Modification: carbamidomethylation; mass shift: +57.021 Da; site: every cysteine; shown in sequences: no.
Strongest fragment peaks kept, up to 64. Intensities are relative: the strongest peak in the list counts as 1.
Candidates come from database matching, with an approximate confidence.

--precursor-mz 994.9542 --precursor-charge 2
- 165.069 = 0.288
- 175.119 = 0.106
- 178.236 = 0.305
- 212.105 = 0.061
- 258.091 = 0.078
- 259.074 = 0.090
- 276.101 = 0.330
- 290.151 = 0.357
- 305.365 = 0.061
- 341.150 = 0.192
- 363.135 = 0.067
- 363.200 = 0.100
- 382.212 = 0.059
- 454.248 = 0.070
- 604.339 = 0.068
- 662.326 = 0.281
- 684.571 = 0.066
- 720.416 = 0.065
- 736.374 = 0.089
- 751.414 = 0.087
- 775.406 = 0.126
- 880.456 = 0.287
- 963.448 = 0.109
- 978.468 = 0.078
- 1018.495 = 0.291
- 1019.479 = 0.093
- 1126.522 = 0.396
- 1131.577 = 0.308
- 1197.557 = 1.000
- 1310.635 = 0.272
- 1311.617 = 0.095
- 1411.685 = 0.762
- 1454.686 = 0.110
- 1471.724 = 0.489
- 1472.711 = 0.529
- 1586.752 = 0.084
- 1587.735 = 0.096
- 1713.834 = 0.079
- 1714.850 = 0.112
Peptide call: M(ox)QSSQTLAMDEFLQSTR [0.99]
Elemental formula: C81H133N23O31S2; Calculated mass: 1987.8979 Da; Precursor mass error: -2.1 ppm; Source protein: Serine/threonine-protein kinase TOR (LOC113507625, A0A7E5X1F0); Protein's organism: Trichoplusia ni; Observed mass: 1987.894 Da; Order not fixed by the main ion series: M1-Q2, S4-Q5, M9-D10, L13-Q14, S15-T16
Labelled peaks: y_1 (175.119), b_2-CH4SO (212.105), b_2-H2O (258.091), b_2-NH3 (259.074), b_2 (276.101), b_3 (363.135), y_3 (363.200), y_5 (604.339), y_6 (751.414), y_7 (880.456), y_8-NH3 (978.468), y_9 (1126.522), y_10 (1197.557), y_11 (1310.635), y_12 (1411.685), y_15 (1713.834), y_15 M+1 (1714.850)

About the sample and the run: Species in the dataset: Spodoptera frugiperda and Trichoplusia ni. Recorded for this sample: strain: High Five; material: cells; extract: tryptic peptides, high pH reversed-phase prefractionated; method: MaxQuant Andromeda peak list, HCD FTMS. Protease used: trypsin. Where isotope peaks gave a fragment's charge, it was converted to its singly charged m/z.